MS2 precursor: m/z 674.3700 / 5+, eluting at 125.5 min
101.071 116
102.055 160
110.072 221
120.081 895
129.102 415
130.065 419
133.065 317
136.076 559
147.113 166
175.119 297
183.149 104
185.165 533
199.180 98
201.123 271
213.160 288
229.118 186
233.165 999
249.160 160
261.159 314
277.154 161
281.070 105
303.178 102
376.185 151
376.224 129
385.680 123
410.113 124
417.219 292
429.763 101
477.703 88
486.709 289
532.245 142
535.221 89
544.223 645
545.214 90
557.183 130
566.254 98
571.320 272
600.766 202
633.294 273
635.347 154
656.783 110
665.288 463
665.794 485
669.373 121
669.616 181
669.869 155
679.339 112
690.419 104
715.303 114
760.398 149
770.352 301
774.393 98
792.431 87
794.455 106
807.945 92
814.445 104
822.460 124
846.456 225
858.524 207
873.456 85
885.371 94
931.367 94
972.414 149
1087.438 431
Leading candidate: LVYLVENPGGYVAYSKAATVTGKLVHANFGTK [weak]
Peak labels:
120.08 imm F
136.08 imm Y
185.17 a2
129.10 y1-H2O
213.16 b2
846.46 y25+++
110.07 imm H
147.11 y1
102.06 imm E
376.22 b3
814.45 b7-NH3
774.39 y7
807.95 y16++
873.46 y8

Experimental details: The sample material stems from Homo sapiens. Recorded for this sample: strain: primary erythroid progenitor (CFU-E) cells; material: whole cell lysate; clinical group: healthy donor; treatment: unstimulated, growth factor deprived; method: label-free LC-MS/MS, Q Exactive. Protein cleavage by trypsin. Fragmented using HCD.